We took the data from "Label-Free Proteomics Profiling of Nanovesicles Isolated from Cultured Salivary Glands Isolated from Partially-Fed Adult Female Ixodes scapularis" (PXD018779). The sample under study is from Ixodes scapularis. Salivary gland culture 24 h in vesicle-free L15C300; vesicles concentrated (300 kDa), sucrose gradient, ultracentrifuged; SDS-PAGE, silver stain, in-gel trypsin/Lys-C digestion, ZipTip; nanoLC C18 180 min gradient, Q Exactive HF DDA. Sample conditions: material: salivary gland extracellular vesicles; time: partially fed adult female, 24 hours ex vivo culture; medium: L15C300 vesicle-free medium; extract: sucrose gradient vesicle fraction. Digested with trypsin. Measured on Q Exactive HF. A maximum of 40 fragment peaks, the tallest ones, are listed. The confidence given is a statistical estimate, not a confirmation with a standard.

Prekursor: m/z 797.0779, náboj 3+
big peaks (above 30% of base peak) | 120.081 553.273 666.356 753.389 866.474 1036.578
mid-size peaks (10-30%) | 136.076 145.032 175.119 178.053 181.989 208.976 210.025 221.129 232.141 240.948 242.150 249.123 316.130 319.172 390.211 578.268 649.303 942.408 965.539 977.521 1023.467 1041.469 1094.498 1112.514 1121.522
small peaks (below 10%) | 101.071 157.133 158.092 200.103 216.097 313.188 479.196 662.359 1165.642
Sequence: TFNTPAM[+15.9949]YVAIQAVLSLYASGR
Match confidence: 65%
Other contenders: TFNTP[+15.9949]AMYVAIQAVLSLYASGR 35%
Neutral mass: 2388.212 Da
What each peak is, taking the likeliest candidate: {"101.071": "immonium Q", "120.081": "immonium F", "136.076": "immonium Y", "158.092": "y1-NH3", "175.119": "y1", "200.103": "int(QA)", "216.097": "int(NT)", "221.129": "a2", "232.141": "y2", "242.150": "int(IQ)", "249.123": "b2", "313.188": "int(AIQ)", "316.130": "int(PAM[+15.9949])", "319.172": "y3", "390.211": "y4", "479.196": "int(PAM[+15.9949]Y)", "553.273": "y5", "578.268": "int(PAM[+15.9949]YV)", "649.303": "int(PAM[+15.9949]YVA)", "666.356": "y6", "753.389": "y7", "866.474": "y8", "942.408": "b8", "965.539": "y9", "1023.467": "b9-H2O", "1036.578": "y10", "1041.469": "b9", "1094.498": "b10-H2O", "1112.514": "b10"}